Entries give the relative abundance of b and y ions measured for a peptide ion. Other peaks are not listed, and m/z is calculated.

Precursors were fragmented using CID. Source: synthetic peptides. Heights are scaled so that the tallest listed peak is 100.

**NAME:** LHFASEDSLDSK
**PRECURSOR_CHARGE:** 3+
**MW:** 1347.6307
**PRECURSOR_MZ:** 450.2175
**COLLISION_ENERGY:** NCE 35
m/e & I & ion \\
147.113 & 2 & y1 \\
175.090 & 3 & y3^2 \\
231.632 & 3 & y4^2 \\
234.145 & 31 & y2 \\
235.132 & 5 & b4^2 \\
251.150 & 11 & b2 \\
275.148 & 16 & y5^2 \\
278.648 & 10 & b5^2 \\
332.661 & 28 & y6^2 \\
343.169 & 37 & b6^2 \\
349.172 & 59 & y3 \\
397.182 & 8 & y7^2 \\
398.219 & 5 & b3 \\
400.682 & 54 & b7^2 \\
440.698 & 26 & y8^2 \\
444.198 & 12 & b8^2 \\
462.256 & 36 & y4 \\
469.256 & 24 & b4 \\
476.217 & 1 & y9^2 \\
500.740 & 23 & b9^2 \\
549.288 & 100 & y5 \\
556.288 & 21 & b5 \\
558.254 & 23 & b10^2 \\
601.770 & 3 & b11^2 \\
618.281 & 1 & y11^2 \\
664.315 & 48 & y6 \\
685.330 & 27 & b6 \\
793.357 & 2 & y7 \\
800.357 & 10 & b7 \\
880.389 & 1 & y8 \\
887.389 & 3 & b8 \\

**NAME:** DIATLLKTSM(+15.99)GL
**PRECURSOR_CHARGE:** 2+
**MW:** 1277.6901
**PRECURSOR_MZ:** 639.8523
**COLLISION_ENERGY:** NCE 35
m/e & I & ion \\
189.123 & 3 & y2 \\
229.118 & 7 & b2 \\
300.155 & 8 & b3 \\
326.670 & 1 & y6^2 \\
336.159 & 14 & y3 \\
378.237 & 1 & b7^2 \\
383.212 & 12 & y7^2 \\
401.203 & 13 & b4 \\
423.191 & 7 & y4 \\
439.754 & 2 & y8^2 \\
472.277 & 1 & b9^2 \\
490.278 & 3 & y9^2 \\
514.287 & 28 & b5 \\
524.238 & 28 & y5 \\
525.797 & 14 & y10^2 \\
545.794 & 35 & b10^2 \\
574.305 & 15 & b11^2 \\
582.339 & 6 & y11^2 \\
627.371 & 45 & b6 \\
652.333 & 77 & y6 \\
755.466 & 14 & b7 \\
765.417 & 100 & y7 \\
856.514 & 12 & b8 \\
878.502 & 30 & y8 \\
943.546 & 20 & b9 \\
979.549 & 24 & y9 \\
1050.586 & 18 & y10 \\
1090.581 & 29 & b10 \\
1147.603 & 3 & b11 \\
1163.670 & 1 & y11 \\

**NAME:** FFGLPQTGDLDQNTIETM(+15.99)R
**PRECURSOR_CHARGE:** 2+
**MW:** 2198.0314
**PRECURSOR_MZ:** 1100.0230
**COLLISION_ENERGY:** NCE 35
m/e & I & ion \\
322.154 & 1 & y2 \\
352.166 & 4 & b3 \\
423.202 & 5 & y3 \\
465.250 & 2 & b4 \\
552.245 & 10 & y4 \\
562.256 & 1 & y9^2 \\
562.302 & 1 & b5 \\
665.329 & 3 & y5 \\
676.312 & 1 & y11^2 \\
690.361 & 3 & b6 \\
704.822 & 1 & y12^2 \\
755.346 & 1 & y13^2 \\
766.376 & 5 & y6 \\
791.409 & 2 & b7 \\
819.375 & 1 & y14^2 \\
848.430 & 1 & b8 \\
867.902 & 100 & y15^2 \\
880.419 & 8 & y7 \\
924.444 & 7 & y16^2 \\
952.955 & 9 & y17^2 \\
963.457 & 3 & b9 \\
1008.478 & 14 & y8 \\
1026.489 & 3 & y18^2 \\
1076.541 & 5 & b10 \\
1123.505 & 10 & y9 \\
1191.568 & 7 & b11 \\
1236.589 & 9 & y10 \\
1319.627 & 2 & b12 \\
1351.616 & 3 & y11 \\
1408.637 & 14 & y12 \\
1433.670 & 2 & b13 \\
1509.685 & 11 & y13 \\
1534.717 & 1 & b14 \\
1637.744 & 1 & y14 \\
1647.801 & 5 & b15 \\
1734.796 & 23 & y15 \\
1776.844 & 3 & b16 \\
1877.892 & 1 & b17 \\

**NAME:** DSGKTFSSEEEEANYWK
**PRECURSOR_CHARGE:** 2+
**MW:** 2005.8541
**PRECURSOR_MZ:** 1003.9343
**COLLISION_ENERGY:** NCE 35
m/e & I & ion \\
333.192 & 6 & y2 \\
388.183 & 5 & b4 \\
489.230 & 7 & b5 \\
496.255 & 6 & y3 \\
534.728 & 1 & b10^2 \\
534.735 & 1 & y8^2 \\
599.249 & 1 & b11^2 \\
599.257 & 1 & y9^2 \\
610.298 & 10 & y4 \\
636.299 & 11 & b6 \\
681.336 & 17 & y5 \\
699.289 & 1 & b13^2 \\
723.331 & 7 & b7 \\
756.310 & 1 & b14^2 \\
759.823 & 1 & y12^2 \\
810.347 & 22 & y13^2 \\
810.363 & 22 & b8 \\
810.378 & 22 & y6 \\
837.842 & 5 & b15^2 \\
874.394 & 12 & y14^2 \\
902.905 & 24 & y15^2 \\
930.882 & 8 & b16^2 \\
939.405 & 35 & b9 \\
939.421 & 35 & y7 \\
946.421 & 100 & y16^2 \\
1068.448 & 24 & b10 \\
1068.463 & 24 & y8 \\
1197.491 & 23 & b11 \\
1197.506 & 23 & y9 \\
1284.538 & 33 & y10 \\
1326.533 & 9 & b12 \\
1371.570 & 53 & y11 \\
1397.570 & 6 & b13 \\
1511.613 & 6 & b14 \\
1518.638 & 36 & y12 \\
1619.686 & 37 & y13 \\
1674.677 & 10 & b15 \\
1747.781 & 1 & y14 \\
1860.756 & 5 & b16 \\

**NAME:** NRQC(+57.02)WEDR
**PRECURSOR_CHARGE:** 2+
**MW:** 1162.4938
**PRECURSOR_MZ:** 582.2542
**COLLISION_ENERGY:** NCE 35
m/e & I & ion \\
175.119 & 27 & y1 \\
271.151 & 7 & b2 \\
280.124 & 2 & b4^2 \\
290.146 & 49 & y2 \\
303.138 & 1 & y4^2 \\
383.153 & 1 & y5^2 \\
399.210 & 8 & b3 \\
419.188 & 6 & y3 \\
437.685 & 3 & b6^2 \\
447.182 & 100 & y6^2 \\
495.198 & 3 & b7^2 \\
525.233 & 11 & y7^2 \\
559.241 & 37 & b4 \\
605.268 & 10 & y4 \\
745.320 & 10 & b5 \\
765.298 & 11 & y5 \\
874.362 & 82 & b6 \\
893.357 & 15 & y6 \\
989.389 & 71 & b7 \\

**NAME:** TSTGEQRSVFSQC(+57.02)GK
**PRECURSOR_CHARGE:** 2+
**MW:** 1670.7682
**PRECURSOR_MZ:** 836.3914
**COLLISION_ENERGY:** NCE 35
m/e & I & ion \\
290.135 & 1 & b3 \\
347.156 & 6 & b4 \\
364.165 & 37 & y3 \\
380.683 & 2 & b7^2 \\
413.200 & 1 & y7^2 \\
424.199 & 6 & b8^2 \\
473.733 & 2 & b9^2 \\
476.199 & 6 & b5 \\
492.223 & 10 & y4 \\
547.267 & 2 & b10^2 \\
579.255 & 70 & y5 \\
590.783 & 9 & b11^2 \\
598.796 & 36 & y10^2 \\
604.257 & 2 & b6 \\
663.317 & 5 & y11^2 \\
691.828 & 24 & y12^2 \\
726.324 & 64 & y6 \\
734.828 & 5 & b13^2 \\
742.352 & 47 & y13^2 \\
760.358 & 19 & b7 \\
763.339 & 2 & b14^2 \\
785.868 & 19 & y14^2 \\
825.392 & 10 & y7 \\
847.390 & 7 & b8 \\
912.424 & 19 & y8 \\
946.459 & 58 & b9 \\
1068.526 & 13 & y9 \\
1093.527 & 100 & b10 \\
1180.559 & 29 & b11 \\
1196.584 & 23 & y10 \\
1308.618 & 61 & b12 \\
1325.627 & 2 & y11 \\
1382.648 & 5 & y12 \\
1468.649 & 27 & b13 \\
1483.696 & 2 & y13 \\
1525.670 & 10 & b14 \\

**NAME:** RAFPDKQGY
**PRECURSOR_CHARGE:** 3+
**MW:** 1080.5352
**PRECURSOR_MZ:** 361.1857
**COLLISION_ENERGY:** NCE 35
m/e & I & ion \\
182.081 & 100 & y1 \\
188.111 & 2 & b3^2 \\
228.146 & 12 & b2 \\
236.637 & 4 & b4^2 \\
239.103 & 4 & y2 \\
248.132 & 1 & y4^2 \\
294.150 & 10 & b5^2 \\
354.172 & 33 & y6^2 \\
367.161 & 2 & y3 \\
375.214 & 47 & b3 \\
422.227 & 2 & b7^2 \\
427.706 & 12 & y7^2 \\
450.738 & 28 & b8^2 \\
463.224 & 1 & y8^2 \\
472.267 & 1 & b4 \\
495.256 & 11 & y4 \\
587.294 & 2 & b5 \\
610.283 & 12 & y5 \\
707.336 & 4 & y6 \\
715.389 & 1 & b6 \\

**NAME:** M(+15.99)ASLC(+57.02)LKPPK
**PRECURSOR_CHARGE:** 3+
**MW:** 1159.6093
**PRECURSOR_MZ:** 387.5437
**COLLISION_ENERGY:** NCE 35
m/e & I & ion \\
147.113 & 7 & y1 \\
171.113 & 2 & y3^2 \\
219.080 & 16 & b2 \\
235.160 & 4 & y4^2 \\
244.166 & 3 & y2 \\
291.702 & 8 & y5^2 \\
341.218 & 26 & y3 \\
371.718 & 15 & y6^2 \\
410.706 & 1 & b7^2 \\
419.196 & 2 & b4 \\
428.260 & 16 & y7^2 \\
459.233 & 3 & b8^2 \\
469.313 & 3 & y4 \\
471.776 & 100 & y8^2 \\
507.294 & 42 & y9^2 \\
507.759 & 42 & b9^2 \\
579.227 & 1 & b5 \\
582.397 & 3 & y5 \\
692.311 & 1 & b6 \\
742.428 & 1 & y6 \\
820.406 & 1 & b7 \\
917.458 & 1 & b8 \\
942.544 & 1 & y8 \\

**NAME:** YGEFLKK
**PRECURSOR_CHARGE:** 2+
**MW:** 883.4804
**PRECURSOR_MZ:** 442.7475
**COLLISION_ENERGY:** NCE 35
m/e & I & ion \\
147.113 & 16 & y1 \\
221.092 & 49 & b2 \\
268.184 & 1 & y4^2 \\
275.208 & 13 & y2 \\
332.705 & 6 & y5^2 \\
350.135 & 28 & b3 \\
361.216 & 24 & y6^2 \\
369.695 & 1 & b6^2 \\
388.292 & 18 & y3 \\
497.203 & 13 & b4 \\
535.360 & 65 & y4 \\
610.287 & 20 & b5 \\
664.403 & 58 & y5 \\
721.424 & 100 & y6 \\
738.382 & 11 & b6 \\

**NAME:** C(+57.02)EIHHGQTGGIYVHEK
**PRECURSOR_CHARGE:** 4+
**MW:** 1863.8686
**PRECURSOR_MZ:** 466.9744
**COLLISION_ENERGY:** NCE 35
m/e & I & ion \\
138.410 & 1 & y3^3 \\
147.113 & 2 & y1 \\
171.432 & 1 & y4^3 \\
207.111 & 5 & y3^2 \\
226.432 & 1 & b5^3 \\
245.439 & 1 & b6^3 \\
256.645 & 6 & y4^2 \\
263.482 & 2 & y6^3 \\
276.155 & 7 & y2 \\
282.489 & 1 & y7^3 \\
288.126 & 1 & b7^3 \\
290.081 & 6 & b2 \\
301.496 & 1 & y8^3 \\
321.808 & 1 & b8^3 \\
335.178 & 3 & y9^3 \\
338.177 & 43 & y5^2 \\
339.145 & 4 & b5^2 \\
340.815 & 2 & b9^3 \\
367.656 & 4 & b6^2 \\
394.719 & 6 & y6^2 \\
396.872 & 1 & y11^3 \\
397.517 & 1 & b11^3 \\
403.165 & 6 & b3 \\
413.214 & 41 & y3 \\
423.229 & 6 & y7^2 \\
431.685 & 6 & b7^2 \\
442.558 & 21 & y12^3 \\
451.740 & 7 & y8^2 \\
451.872 & 7 & b12^3 \\
482.209 & 3 & b8^2 \\
484.894 & 2 & b13^3 \\
488.244 & 11 & y13^3 \\
510.719 & 3 & b9^2 \\
512.283 & 43 & y4 \\
525.939 & 35 & y14^3 \\
530.581 & 45 & b14^3 \\
539.230 & 100 & b10^2 \\
540.224 & 22 & b4 \\
566.293 & 2 & y10^2 \\
568.953 & 4 & y15^3 \\
573.595 & 38 & b15^3 \\
594.804 & 10 & y11^2 \\
595.772 & 82 & b11^2 \\
663.333 & 12 & y12^2 \\
675.346 & 46 & y5 \\
677.282 & 45 & b5 \\
677.304 & 45 & b12^2 \\
726.838 & 7 & b13^2 \\
734.304 & 2 & b6 \\
788.405 & 3 & y14^2 \\
788.430 & 3 & y6 \\
795.368 & 1 & b14^2 \\
845.452 & 2 & y7 \\
859.889 & 1 & b15^2 \\
862.362 & 1 & b7 \\
902.473 & 2 & y8 \\
963.410 & 1 & b8 \\
1003.521 & 1 & y9 \\
1020.432 & 1 & b9 \\
1077.453 & 1 & b10 \\
1131.579 & 1 & y10 \\
1188.601 & 1 & y11 \\
1190.537 & 1 & b11 \\
1353.600 & 1 & b12 \\